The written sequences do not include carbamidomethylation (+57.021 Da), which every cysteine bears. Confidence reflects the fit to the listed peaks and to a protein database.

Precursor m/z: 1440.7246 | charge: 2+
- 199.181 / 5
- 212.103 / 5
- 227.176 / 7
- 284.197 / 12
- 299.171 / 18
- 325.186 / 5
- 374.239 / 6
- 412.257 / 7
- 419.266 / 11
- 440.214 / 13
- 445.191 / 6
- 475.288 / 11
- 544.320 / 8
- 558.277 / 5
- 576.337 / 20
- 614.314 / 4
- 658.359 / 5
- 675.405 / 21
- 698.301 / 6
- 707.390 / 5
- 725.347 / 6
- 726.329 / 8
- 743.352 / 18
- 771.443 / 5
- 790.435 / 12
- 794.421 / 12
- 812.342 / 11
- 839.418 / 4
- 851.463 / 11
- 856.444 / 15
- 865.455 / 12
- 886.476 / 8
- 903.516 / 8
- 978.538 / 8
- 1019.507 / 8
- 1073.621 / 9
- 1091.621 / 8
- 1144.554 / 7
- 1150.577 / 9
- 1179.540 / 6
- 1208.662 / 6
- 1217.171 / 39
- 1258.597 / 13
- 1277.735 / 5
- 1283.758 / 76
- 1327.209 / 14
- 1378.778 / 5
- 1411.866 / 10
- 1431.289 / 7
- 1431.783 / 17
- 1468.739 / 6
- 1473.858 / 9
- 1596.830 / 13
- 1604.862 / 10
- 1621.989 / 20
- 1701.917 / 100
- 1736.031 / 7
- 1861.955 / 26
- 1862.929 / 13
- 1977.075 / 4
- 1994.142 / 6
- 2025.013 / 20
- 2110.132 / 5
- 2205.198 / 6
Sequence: NAILSDEIYCPPETSVLLASYAVQAR - 0.99
Modified residues: only the fixed ones; Error: -1.0 ppm; Backbone bonds with an ion: 16 of 25; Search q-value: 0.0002; Organism: Psylliodes chrysocephalus; Observed mass: 2879.435 Da
What each peak is: 199.18 (internal IL-CO), 227.18 (internal IL), 299.17 (b3), 412.26 (b4), 445.19 (internal LSDE), 544.32 (y5), 614.31 (b6), 707.39 (y6), 725.35 (b7-H2O), 726.33 (b7-NH3), 743.35 (b7), 794.42 (y7), 839.42 (b8-NH3), 851.46 (y16(2+)), 856.44 (b8), 865.46 (y8), 978.54 (y9), 1019.51 (b9), 1073.62 (y10-H2O), 1091.62 (y10), 1179.54 (b10), 1258.60 (b11-H2O), 1277.74 (y12), 1378.78 (y13), 1604.86 (y15), 1701.92 (y16), 1861.96 (y17), 2025.01 (y18)

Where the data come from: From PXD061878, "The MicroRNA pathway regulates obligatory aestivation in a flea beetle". The specimen is from Psylliodes chrysocephalus. The sample: material: whole body, adult females (pool of 4). Digestion was done with trypsin. Mass spectrometer Q Exactive, fragmentation HCD.